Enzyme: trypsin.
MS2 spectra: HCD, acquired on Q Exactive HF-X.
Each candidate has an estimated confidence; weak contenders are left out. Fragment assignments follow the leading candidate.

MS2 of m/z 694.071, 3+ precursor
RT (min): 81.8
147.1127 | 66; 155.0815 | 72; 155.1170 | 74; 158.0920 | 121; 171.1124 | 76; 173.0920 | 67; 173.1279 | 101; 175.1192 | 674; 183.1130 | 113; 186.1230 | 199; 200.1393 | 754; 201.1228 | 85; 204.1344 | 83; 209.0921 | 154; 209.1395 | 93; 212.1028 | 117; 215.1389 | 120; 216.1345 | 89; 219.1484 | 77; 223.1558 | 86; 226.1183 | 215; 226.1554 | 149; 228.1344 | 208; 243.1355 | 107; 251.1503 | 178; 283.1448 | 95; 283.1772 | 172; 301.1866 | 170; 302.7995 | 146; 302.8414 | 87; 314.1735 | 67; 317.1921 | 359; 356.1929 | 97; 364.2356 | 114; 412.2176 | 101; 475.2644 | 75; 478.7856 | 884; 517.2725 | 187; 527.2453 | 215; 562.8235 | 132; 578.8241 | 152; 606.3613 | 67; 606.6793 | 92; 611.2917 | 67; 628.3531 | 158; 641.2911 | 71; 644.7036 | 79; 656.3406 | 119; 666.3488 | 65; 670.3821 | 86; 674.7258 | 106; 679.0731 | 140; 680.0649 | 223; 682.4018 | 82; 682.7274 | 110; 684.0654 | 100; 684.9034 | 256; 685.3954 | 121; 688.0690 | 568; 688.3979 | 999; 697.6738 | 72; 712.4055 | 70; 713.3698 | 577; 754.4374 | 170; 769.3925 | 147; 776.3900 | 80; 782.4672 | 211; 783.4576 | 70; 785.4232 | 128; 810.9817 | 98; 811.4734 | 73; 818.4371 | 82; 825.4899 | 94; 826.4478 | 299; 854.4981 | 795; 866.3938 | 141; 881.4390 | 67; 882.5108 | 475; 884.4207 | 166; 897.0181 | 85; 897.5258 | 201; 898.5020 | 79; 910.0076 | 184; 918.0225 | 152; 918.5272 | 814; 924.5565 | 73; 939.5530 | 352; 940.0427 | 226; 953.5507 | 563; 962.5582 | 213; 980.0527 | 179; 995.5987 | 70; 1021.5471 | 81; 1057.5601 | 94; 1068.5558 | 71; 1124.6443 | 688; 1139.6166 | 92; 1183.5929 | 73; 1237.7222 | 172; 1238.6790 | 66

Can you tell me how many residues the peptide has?
Residue count: 19.

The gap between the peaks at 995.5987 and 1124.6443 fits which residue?
Difference 129.0456, in line with glutamate (E) (residue mass 129.0426).

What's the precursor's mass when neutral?
From (m/z − 1.00728) × 3 we get 2079.191 Da.

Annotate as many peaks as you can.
{"175.1192": "y1", "317.1921": "y3", "517.2725": "y5", "478.7856": "y9(2+)", "578.8241": "y11(2+)", "628.3531": "y12(2+)", "684.9034": "y13(2+)", "228.1344": "b2", "356.1929": "b3", "712.4055": "b6", "825.4899": "b7", "924.5565": "b8", "995.5987": "b9", "1124.6443": "b10", "562.8235": "b10(2+)", "1237.7222": "b11", "782.4672": "b14(2+)", "882.5108": "b16(2+)", "918.0225": "b17(2+)", "953.5507": "b18(2+)", "158.0920": "y1-NH3", "656.3406": "y6-NH3", "713.3698": "y7-NH3", "826.4478": "y8-NH3", "1139.6166": "y11-NH3", "1238.6790": "y12-NH3", "754.4374": "y14-NH3(2+)", "810.9817": "y15-NH3(2+)", "854.4981": "y16-NH3(2+)", "918.5272": "y17-NH3(2+)", "200.1393": "a2", "688.0690": "p-H2O(3+)", "688.3979": "p-NH3(3+)", "171.1124": "int. VA", "173.1279": "int. SL-CO", "183.1130": "int. SL-H2O", "201.1228": "int. SL", "215.1389": "int. EL-CO", "243.1355": "int. EL"}

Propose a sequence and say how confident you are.
NLQSLRLVAELLGRAEAAR
How sure: 99%

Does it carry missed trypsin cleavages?
2: after R6 and R14.

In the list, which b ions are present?
b2, b3, b6, b7, b8, b9, b10, b11, b14, b16, b17 and b18.

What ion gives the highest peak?
The peak at m/z 688.3979 is assigned to p-NH3(3+), which represents the whole peptide after loss of ammonia.

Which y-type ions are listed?
y1, y3, y5, y9, y11, y12 and y13.